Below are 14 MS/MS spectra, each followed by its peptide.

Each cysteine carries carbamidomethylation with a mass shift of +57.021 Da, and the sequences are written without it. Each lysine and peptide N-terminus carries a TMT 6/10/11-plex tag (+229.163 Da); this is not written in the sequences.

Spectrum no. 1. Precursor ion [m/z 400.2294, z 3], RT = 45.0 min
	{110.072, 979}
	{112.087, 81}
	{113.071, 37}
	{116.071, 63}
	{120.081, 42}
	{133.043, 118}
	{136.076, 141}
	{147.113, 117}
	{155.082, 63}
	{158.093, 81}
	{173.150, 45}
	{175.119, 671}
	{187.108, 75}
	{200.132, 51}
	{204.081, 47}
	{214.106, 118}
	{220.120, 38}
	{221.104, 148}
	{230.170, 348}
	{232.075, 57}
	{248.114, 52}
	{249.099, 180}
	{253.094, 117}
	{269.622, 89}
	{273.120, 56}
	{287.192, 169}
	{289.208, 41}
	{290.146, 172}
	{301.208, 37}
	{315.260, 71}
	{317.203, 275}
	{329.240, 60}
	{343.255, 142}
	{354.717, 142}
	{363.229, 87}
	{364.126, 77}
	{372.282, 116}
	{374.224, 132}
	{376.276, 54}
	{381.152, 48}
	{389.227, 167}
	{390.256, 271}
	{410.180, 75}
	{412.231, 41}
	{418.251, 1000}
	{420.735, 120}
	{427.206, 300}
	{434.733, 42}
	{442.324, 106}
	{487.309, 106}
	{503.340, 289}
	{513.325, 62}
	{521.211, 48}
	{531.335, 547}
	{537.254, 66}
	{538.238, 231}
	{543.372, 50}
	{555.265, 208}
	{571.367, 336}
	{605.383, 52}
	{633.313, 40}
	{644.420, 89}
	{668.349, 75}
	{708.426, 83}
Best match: STLLQHDR [99%]
Backbone bonds with an ion: 7 of 7
Measured neutral mass: 1197.666 Da
Assigned peaks:
418.251,b2
110.072,imm. H
175.119,y1
531.335,b3
230.170,whole tag
427.206,y3
503.340,a3
317.203,b1
390.256,a2
538.238,y4-NH3
555.265,y4
290.146,y2
214.106,y3 2+
253.094,HD internal
644.420,b4
269.622,y4-NH3 2+
112.087,imm. R-NH3
158.093,y1-NH3
668.349,y5
410.180,y3-NH3
537.254,y4-H2O
513.325,b3-H2O
273.120,y2-NH3
381.152,QHD internal
289.208,a1

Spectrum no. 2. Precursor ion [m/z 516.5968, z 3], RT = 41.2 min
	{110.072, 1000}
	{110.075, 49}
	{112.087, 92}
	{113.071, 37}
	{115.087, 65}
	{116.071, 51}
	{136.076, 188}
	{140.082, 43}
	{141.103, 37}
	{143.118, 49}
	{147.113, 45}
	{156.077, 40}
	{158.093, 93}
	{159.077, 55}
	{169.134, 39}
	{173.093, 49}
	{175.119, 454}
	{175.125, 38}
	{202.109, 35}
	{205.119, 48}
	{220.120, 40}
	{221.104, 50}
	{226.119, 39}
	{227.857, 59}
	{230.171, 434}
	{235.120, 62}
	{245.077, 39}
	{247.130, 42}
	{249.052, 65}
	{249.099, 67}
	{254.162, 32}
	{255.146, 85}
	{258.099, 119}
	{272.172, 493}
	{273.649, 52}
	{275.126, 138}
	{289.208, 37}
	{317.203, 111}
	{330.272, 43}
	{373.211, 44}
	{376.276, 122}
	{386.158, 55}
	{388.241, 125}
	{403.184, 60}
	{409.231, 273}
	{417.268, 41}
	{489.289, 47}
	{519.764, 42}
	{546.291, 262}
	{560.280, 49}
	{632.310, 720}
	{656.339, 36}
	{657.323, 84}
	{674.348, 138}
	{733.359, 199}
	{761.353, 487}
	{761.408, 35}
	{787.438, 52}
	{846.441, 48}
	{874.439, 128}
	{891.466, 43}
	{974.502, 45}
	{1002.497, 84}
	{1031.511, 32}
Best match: SAEDELQHHPR [99%]
Backbone bonds with an ion: 10 of 10
Taxon: Drosophila melanogaster
Measured neutral mass: 1546.769 Da
Assigned peaks:
110.072,imm. H
632.310,b4
272.172,y2
761.353,b5
175.119,y1
230.171,whole tag
409.231,y3
546.291,y4
733.359,a5
674.348,y5
275.126,HH internal
874.439,b6
388.241,b2
317.203,b1
158.093,y1-NH3
112.087,imm. R-NH3
255.146,y2-NH3
1002.497,b7
657.323,y5-NH3
235.120,HP internal
403.184,QHH internal
787.438,y6
273.649,y4 2+
205.119,y3 2+
846.441,a6
489.289,a3
974.502,a7
247.130,HH-CO internal
245.077,ED internal
289.208,a1
254.162,y2-H2O
1031.511,y8

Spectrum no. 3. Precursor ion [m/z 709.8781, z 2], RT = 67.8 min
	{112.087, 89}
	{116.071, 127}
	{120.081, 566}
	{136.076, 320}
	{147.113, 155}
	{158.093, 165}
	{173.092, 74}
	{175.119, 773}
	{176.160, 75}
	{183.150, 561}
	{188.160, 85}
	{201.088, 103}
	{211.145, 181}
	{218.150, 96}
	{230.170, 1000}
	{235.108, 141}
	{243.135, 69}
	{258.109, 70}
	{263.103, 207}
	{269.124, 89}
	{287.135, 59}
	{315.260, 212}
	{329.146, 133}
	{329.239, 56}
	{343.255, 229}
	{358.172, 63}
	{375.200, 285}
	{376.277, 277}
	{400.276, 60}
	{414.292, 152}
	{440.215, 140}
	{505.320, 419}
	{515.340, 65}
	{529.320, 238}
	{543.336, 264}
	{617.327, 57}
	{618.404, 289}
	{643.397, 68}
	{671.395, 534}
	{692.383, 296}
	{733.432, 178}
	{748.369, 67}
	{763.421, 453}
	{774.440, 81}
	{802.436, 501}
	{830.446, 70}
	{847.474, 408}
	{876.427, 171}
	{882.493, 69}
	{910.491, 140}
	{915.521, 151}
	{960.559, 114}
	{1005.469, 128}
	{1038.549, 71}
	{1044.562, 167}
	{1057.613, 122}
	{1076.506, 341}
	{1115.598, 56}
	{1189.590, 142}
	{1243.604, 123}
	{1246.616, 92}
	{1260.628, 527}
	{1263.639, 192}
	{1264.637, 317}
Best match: LAEQMLEAER [99%]
Backbone bonds with an ion: 9 of 9
Taxon: Drosophila melanogaster
Measured neutral mass: 1417.742 Da
Assigned peaks:
230.170,whole tag
175.119,y1
671.395,b4
802.436,b5
1076.506,y9
375.200,y3
543.336,b3
343.255,b1
315.260,a1
876.427,y7
1044.562,b7
158.093,y1-NH3
414.292,b2
915.521,b6
329.146,AEQ internal
1005.469,y8
112.087,imm. R-NH3
774.440,a5
643.397,a4
748.369,y6
515.340,a3
358.172,y3-NH3
287.135,y2-NH3
617.327,y5
1115.598,b8

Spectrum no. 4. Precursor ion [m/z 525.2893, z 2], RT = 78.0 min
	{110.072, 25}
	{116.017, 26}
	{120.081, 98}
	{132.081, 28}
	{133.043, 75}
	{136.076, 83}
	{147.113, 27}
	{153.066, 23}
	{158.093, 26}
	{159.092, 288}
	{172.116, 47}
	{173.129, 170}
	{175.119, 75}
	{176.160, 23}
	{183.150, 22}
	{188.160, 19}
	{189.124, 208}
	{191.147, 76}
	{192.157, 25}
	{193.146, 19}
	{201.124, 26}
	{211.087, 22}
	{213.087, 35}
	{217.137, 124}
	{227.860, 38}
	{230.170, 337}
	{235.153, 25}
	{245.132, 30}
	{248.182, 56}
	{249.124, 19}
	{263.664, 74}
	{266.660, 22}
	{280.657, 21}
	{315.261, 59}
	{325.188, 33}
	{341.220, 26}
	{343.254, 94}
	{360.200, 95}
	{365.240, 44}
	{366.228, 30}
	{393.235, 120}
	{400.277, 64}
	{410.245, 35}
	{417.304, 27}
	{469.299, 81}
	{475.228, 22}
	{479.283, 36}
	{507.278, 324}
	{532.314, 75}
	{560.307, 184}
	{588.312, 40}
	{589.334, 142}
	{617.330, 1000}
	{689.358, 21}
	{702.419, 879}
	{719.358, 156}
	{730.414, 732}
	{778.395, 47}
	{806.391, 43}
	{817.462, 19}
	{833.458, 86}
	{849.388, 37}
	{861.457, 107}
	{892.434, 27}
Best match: LGCGLMIG [95%]
Backbone bonds with an ion: 6 of 7
Measured neutral mass: 1048.564 Da
Assigned peaks:
617.330,b4
702.419,a5
730.414,b5
230.170,whole tag
189.124,y2
560.307,b3
589.334,a4
861.457,b6
343.254,b1
833.458,a6
532.314,a3
133.043,imm. C(cam)
400.277,b2
315.261,a1

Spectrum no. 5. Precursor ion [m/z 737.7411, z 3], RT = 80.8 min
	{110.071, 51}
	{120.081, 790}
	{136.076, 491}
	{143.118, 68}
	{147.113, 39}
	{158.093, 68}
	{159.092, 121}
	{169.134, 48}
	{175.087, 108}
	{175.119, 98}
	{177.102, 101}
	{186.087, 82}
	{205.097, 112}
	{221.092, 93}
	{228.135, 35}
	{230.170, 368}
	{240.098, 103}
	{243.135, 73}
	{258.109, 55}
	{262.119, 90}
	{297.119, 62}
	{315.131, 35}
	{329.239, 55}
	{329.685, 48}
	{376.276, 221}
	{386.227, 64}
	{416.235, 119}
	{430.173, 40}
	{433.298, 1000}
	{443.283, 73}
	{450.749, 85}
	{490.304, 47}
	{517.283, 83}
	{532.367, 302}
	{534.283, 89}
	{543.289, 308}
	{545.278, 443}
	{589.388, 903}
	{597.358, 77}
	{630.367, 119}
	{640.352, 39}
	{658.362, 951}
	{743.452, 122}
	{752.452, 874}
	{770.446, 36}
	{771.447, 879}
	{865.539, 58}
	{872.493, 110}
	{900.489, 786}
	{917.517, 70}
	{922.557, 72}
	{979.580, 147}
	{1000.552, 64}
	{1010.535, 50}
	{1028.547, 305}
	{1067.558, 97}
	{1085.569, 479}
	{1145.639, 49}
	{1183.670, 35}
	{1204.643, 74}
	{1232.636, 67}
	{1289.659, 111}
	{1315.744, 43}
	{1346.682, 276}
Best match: GEELLEQGFGGIYGVGK [99%]
Backbone bonds with an ion: 15 of 16
Taxon: Drosophila melanogaster
Measured neutral mass: 2210.201 Da
Assigned peaks:
433.298,y2
658.362,b4
589.388,y4
771.447,b5
752.452,y5
120.081,imm. F
900.489,b6
136.076,imm. Y
1085.569,b8
545.278,b3
230.170,whole tag
1028.547,b7
532.367,y3
1346.682,b11
376.276,y1
979.580,y8
743.452,a5
416.235,b2
630.367,a4
205.097,GF internal
1289.659,b10
872.493,a6
240.098,EQ-H2O internal
177.102,GF-CO internal
1067.558,b8-H2O
221.092,YG internal
262.119,GFG internal
517.283,a3
186.087,QG internal
1204.643,a9
243.135,EL internal
922.557,y7
158.093,QG-CO internal
1232.636,b9
1000.552,a7
297.119,EQG-H2O internal
865.539,y6
258.109,EQ internal
1010.535,b7-H2O
640.352,b4-H2O
1183.670,y10
228.135,GGI internal
315.131,EQG internal

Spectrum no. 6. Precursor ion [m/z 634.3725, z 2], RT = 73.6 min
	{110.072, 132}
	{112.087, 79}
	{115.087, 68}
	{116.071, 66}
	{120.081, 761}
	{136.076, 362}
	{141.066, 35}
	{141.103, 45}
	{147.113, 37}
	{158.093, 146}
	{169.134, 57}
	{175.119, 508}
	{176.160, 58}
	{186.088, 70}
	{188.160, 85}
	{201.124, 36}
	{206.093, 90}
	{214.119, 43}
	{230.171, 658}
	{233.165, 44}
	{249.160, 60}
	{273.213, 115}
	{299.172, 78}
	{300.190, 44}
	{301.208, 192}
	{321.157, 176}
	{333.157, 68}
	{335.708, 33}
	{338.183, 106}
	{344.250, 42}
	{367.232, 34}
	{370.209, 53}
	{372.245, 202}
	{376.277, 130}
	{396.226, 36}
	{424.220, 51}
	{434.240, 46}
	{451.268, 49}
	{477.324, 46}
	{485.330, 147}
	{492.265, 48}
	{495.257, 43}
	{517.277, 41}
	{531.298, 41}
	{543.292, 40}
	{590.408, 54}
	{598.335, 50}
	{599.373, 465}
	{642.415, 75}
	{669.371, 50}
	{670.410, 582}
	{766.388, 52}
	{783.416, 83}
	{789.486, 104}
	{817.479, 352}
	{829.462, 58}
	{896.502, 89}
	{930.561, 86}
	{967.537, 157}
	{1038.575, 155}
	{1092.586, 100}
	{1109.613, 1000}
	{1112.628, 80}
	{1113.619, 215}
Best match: AALNAFLYR [99%]
Backbone bonds with an ion: 8 of 8
Taxon: Drosophila melanogaster
Measured neutral mass: 1266.730 Da
Assigned peaks:
120.081,imm. F
230.171,whole tag
670.410,b5
175.119,y1
599.373,b4
136.076,imm. Y
817.479,b6
372.245,b2
301.208,b1
321.157,y2-NH3
967.537,y8
485.330,b3
158.093,y1-NH3
273.213,a1
338.183,y2
789.486,a6
896.502,y7
930.561,b7
783.416,y6
112.087,imm. R-NH3
299.172,ALN internal
642.415,a5
186.088,NA internal
333.157,NAF internal
370.209,ALNA internal
766.388,y6-NH3
598.335,y4
669.371,y5
451.268,y3
434.240,y3-NH3
344.250,a2

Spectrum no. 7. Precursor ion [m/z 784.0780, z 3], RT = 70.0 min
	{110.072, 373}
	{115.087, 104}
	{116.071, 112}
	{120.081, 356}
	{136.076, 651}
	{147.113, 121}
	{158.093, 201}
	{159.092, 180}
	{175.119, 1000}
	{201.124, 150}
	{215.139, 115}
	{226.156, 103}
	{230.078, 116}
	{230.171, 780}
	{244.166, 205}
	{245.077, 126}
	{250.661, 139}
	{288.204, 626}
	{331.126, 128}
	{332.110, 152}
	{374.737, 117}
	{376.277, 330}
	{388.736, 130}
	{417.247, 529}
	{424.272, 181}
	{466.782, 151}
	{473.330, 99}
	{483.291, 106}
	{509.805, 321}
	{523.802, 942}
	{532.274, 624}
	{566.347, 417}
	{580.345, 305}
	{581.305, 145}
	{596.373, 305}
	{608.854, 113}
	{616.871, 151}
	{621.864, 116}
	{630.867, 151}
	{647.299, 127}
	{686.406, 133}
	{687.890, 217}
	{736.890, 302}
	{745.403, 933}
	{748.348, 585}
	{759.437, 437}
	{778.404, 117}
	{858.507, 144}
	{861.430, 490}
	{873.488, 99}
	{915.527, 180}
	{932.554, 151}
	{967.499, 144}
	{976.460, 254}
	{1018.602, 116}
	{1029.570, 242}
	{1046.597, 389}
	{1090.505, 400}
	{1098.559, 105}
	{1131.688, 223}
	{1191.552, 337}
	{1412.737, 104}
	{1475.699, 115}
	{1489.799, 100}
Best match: NRLYVGNLTNDITDDELR [99%]
Backbone bonds with an ion: 15 of 17
Measured neutral mass: 2349.212 Da
Assigned peaks:
175.119,y1
523.802,b7 2+
745.403,b11 2+
230.171,whole tag
136.076,imm. Y
288.204,y2
532.274,y4
748.348,y6
417.247,y3
861.430,y7
759.437,b4-NH3
1090.505,y9
1046.597,b7
1191.552,y10
580.345,b8 2+
596.373,b3-NH3
736.890,b11-NH3 2+
976.460,y8
1029.570,b7-NH3
687.890,b10 2+
158.093,y1-NH3
915.527,b6-NH3
332.110,TDD internal
932.554,b6
466.782,b6 2+
630.867,b9 2+
858.507,b5-NH3
967.499,b15 2+
250.661,b2 2+
388.736,b4 2+
331.126,TND internal
647.299,y5
245.077,DE internal
778.404,p-NH3 3+
621.864,b9-H2O 2+
230.078,ND internal
1018.602,a7
1475.699,y13
215.139,LT internal
483.291,b2-NH3
1489.799,b11

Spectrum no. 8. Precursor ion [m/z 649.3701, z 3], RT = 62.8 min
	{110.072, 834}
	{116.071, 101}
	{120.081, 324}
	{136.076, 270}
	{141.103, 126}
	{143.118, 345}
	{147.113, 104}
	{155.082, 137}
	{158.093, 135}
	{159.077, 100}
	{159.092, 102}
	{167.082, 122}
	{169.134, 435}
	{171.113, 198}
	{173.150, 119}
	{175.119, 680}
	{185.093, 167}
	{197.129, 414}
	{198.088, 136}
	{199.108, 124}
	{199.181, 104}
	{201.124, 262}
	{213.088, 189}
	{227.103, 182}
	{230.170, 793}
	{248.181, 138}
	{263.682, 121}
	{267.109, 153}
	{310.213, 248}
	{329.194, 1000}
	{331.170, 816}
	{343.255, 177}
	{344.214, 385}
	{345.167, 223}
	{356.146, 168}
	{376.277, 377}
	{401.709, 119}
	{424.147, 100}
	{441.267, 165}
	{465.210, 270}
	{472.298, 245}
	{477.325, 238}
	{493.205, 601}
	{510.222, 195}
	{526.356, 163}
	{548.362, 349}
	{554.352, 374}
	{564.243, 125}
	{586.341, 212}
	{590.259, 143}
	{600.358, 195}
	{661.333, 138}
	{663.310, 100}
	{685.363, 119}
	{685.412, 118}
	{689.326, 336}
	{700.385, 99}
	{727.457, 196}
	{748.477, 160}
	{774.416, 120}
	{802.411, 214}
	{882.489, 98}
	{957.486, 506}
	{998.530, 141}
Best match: LEQNQDIQSLATK [90%]
Backbone bonds with an ion: 8 of 12
Measured neutral mass: 1945.088 Da
Assigned peaks:
230.170,whole tag
957.486,b6
376.277,y1
548.362,y3
472.298,b2
477.325,y2
600.358,b3
343.255,b1
748.477,y5

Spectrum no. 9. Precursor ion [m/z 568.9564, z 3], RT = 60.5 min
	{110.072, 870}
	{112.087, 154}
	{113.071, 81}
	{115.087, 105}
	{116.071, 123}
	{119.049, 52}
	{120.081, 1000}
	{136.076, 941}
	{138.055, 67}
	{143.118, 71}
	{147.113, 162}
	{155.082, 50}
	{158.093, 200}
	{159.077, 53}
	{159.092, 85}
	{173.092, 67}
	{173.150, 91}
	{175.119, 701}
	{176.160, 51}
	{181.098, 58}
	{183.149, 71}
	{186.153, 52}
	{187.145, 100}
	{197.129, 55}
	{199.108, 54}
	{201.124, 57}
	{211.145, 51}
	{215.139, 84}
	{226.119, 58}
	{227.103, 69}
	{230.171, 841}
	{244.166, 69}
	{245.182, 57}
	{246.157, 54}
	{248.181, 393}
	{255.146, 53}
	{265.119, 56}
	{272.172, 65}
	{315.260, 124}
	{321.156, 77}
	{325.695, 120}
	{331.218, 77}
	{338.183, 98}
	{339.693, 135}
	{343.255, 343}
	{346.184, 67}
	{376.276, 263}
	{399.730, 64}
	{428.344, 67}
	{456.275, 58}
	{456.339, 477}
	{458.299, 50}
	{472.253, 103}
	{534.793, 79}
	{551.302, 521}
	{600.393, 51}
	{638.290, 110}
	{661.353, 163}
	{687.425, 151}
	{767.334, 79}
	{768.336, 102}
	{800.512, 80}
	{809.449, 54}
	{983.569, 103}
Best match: RYEFIEYENGR [99%]
Backbone bonds with an ion: 5 of 10
Taxon: Drosophila melanogaster
Measured neutral mass: 1703.847 Da
Assigned peaks:
120.081,imm. F
136.076,imm. Y
230.171,whole tag
175.119,y1
158.093,y1-NH3
661.353,b3-NH3
112.087,imm. R-NH3
339.693,b3 2+
638.290,y5
767.334,y6
346.184,y3

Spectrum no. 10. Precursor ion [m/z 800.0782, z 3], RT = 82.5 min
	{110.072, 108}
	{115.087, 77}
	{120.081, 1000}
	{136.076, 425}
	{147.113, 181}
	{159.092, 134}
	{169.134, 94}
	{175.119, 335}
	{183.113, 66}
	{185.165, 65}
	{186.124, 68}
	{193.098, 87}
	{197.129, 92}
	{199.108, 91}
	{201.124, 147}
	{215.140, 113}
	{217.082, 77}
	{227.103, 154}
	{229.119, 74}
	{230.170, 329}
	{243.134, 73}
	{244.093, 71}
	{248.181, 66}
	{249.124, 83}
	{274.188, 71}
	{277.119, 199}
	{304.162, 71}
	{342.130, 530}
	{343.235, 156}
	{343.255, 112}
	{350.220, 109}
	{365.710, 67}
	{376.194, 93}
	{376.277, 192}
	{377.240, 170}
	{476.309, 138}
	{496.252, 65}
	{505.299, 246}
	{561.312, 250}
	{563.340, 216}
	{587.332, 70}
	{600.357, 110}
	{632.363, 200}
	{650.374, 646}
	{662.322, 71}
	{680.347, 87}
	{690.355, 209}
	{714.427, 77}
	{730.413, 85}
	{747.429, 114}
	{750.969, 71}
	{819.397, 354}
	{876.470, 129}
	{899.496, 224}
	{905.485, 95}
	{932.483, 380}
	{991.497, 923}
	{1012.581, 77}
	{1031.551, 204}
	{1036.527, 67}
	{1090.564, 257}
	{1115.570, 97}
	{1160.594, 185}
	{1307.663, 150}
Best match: IVEQGSYNELMGIQEGVFR [90%]
Backbone bonds with an ion: 5 of 18
Taxon: Drosophila melanogaster
Measured neutral mass: 2397.213 Da
Assigned peaks:
120.081,imm. F
136.076,imm. Y
175.119,y1
230.170,whole tag
343.255,b1
905.485,y8
304.162,y5 2+
1036.527,y9

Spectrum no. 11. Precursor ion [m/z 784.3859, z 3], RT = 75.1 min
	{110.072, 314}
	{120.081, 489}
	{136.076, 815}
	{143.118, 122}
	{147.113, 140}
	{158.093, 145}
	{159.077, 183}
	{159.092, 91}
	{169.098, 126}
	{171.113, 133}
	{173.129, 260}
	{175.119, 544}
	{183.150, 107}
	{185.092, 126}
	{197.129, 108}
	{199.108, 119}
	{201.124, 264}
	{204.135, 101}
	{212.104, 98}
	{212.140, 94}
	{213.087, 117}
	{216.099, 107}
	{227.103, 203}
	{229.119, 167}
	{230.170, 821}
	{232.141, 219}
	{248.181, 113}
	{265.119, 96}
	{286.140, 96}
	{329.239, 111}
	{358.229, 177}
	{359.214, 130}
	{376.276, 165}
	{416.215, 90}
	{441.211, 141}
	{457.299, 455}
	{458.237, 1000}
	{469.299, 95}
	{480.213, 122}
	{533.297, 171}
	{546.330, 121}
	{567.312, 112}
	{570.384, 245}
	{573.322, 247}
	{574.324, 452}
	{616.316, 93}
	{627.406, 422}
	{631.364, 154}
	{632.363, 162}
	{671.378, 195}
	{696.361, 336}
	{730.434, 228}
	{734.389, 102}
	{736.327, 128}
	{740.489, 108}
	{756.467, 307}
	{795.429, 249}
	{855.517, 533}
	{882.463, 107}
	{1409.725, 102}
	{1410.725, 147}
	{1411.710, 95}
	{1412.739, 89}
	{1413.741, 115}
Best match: M[Oxidation]VGYVSAGTVEYLYDPEGR [90%]
Backbone bonds with an ion: 8 of 18
Measured neutral mass: 2350.136 Da
Assigned peaks:
458.237,y4
230.170,whole tag
136.076,imm. Y
175.119,y1
696.361,b4
795.429,b5
232.141,y2
533.297,b3
632.363,b4-CH4SO
158.093,y1-NH3
441.211,y4-NH3
736.327,y6
216.099,SAG internal
882.463,b6
469.299,b3-CH4SO

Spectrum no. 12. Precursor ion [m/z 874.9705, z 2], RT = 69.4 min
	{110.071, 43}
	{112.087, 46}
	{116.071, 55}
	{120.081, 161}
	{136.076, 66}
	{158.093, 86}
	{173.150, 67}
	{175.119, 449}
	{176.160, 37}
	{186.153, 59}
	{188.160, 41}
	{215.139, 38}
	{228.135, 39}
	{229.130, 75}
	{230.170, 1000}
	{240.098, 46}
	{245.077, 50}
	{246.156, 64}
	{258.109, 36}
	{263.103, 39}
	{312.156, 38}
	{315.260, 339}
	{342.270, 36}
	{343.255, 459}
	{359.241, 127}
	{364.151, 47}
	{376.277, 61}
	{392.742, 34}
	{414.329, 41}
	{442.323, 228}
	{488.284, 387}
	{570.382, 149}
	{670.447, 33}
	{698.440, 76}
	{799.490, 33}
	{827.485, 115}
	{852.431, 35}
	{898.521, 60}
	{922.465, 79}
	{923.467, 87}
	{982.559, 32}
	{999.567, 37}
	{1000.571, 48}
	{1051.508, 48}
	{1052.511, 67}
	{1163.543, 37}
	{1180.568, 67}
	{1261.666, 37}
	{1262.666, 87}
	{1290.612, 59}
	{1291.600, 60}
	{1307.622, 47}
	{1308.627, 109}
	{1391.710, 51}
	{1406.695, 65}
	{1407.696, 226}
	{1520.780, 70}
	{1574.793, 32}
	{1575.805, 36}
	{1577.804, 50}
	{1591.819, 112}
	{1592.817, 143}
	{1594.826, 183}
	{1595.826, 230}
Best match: IVQQEATFDELAR [99%]
Backbone bonds with an ion: 11 of 12
Taxon: Drosophila melanogaster
Measured neutral mass: 1747.926 Da
Assigned peaks:
230.170,whole tag
343.255,b1
175.119,y1
488.284,y4
315.260,a1
442.323,b2
120.081,imm. F
570.382,b3
359.241,y3
827.485,b5
923.467,y8 13C
158.093,y1-NH3
922.465,y8
698.440,b4
229.130,y2-NH3
1406.695,y12
246.156,y2
898.521,b6
245.077,DE internal
1051.508,y9
1307.622,y11
364.151,TFD internal
240.098,QE-H2O internal
112.087,imm. R-NH3
414.329,a2
228.135,VQ internal
263.103,FD internal
999.567,b7
1261.666,b9
258.109,QE internal
670.447,a4
799.490,a5

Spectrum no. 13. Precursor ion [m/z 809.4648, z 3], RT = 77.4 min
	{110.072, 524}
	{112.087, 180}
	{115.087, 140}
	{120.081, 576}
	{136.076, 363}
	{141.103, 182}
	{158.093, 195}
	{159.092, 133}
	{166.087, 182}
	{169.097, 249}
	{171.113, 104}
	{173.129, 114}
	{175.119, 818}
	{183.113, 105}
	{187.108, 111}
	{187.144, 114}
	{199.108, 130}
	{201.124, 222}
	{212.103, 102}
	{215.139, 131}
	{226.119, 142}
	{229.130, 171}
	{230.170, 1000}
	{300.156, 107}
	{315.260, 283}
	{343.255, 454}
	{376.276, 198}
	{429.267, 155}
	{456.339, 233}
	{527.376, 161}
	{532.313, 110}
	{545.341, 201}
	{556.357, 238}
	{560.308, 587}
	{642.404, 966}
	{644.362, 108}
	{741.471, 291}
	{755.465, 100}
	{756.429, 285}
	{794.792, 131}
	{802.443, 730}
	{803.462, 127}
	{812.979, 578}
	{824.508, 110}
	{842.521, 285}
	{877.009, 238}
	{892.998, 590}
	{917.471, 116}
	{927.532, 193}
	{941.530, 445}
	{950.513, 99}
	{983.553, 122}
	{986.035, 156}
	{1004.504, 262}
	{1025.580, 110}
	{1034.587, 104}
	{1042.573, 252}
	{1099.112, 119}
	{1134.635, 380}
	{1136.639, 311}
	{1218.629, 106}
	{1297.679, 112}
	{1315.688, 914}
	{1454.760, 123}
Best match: LLADVTLRPTLSDQEVSLAR [99%]
Backbone bonds with an ion: 15 of 19
Taxon: Drosophila melanogaster
Measured neutral mass: 2425.373 Da
Assigned peaks:
230.170,whole tag
642.404,b4
1315.688,y12
175.119,y1
802.443,y7
892.998,y16 2+
812.979,b13 2+
343.255,b1
941.530,b15 2+
741.471,b5
842.521,b6
315.260,a1
1004.504,y9
1042.573,y19 2+
169.097,VS-H2O internal
877.009,b14 2+
556.357,b8 2+
456.339,b2
201.124,VT internal
545.341,y5
158.093,y1-NH3
112.087,imm. R-NH3
229.130,y2-NH3
527.376,b3
986.035,y18 2+
215.139,TL internal
199.108,PT internal
803.462,p-H2O 3+
1454.760,y13-NH3
917.471,y8
173.129,VT-CO internal
187.144,TL-CO internal
1297.679,y12-H2O
187.108,VS internal
824.508,b6-H2O
1025.580,b17-H2O 2+
300.156,LAD internal
1218.629,y11
183.113,VT-H2O internal
1034.587,b17 2+
171.113,PT-CO internal
755.465,b12 2+
950.513,y17 2+

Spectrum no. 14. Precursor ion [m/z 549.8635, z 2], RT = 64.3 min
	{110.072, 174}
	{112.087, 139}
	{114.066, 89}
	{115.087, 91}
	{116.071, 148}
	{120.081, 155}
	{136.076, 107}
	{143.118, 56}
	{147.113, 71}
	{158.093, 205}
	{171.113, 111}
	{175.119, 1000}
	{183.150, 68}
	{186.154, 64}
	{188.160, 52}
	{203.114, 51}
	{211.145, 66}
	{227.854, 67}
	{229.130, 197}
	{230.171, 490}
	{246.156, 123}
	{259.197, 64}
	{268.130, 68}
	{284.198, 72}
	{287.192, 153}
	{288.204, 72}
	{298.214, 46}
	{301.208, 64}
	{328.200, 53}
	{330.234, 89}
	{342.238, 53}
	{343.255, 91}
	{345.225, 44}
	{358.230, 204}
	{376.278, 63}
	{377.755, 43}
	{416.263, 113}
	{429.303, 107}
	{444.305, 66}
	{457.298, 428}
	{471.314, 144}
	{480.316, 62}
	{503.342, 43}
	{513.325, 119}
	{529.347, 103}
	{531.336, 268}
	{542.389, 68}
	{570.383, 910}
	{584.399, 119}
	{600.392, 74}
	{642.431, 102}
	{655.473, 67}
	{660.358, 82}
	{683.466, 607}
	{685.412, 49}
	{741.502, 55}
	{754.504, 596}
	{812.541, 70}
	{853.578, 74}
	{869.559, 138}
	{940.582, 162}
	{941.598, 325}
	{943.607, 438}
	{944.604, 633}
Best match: GAVLLAVAR [99%]
Backbone bonds with an ion: 8 of 8
Measured neutral mass: 1097.712 Da
Assigned peaks:
175.119,y1
570.383,b4
683.466,b5
754.504,b6
230.171,whole tag
457.298,b3
158.093,y1-NH3
358.230,b2
229.130,y2-NH3
287.192,b1
112.087,imm. R-NH3
246.156,y2
416.263,y4
171.113,AV internal
429.303,a3
529.347,y5
642.431,y6
330.234,a2
853.578,b7
284.198,AVL internal
812.541,y8
542.389,a4
655.473,a5
259.197,a1
143.118,AV-CO internal
741.502,y7
328.200,y3-NH3
298.214,LLA internal
345.225,y3

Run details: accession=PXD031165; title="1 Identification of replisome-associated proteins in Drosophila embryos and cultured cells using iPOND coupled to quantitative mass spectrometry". The sample analysed here came from Drosophila melanogaster. The sample: extract: iPOND streptavidin pull-down of EdU-labelled nascent chromatin; multiplexed conditions: EdU pulse and thymidine chase replicates. The proteins had been digested by trypsin. Fragmentation mode: HCD.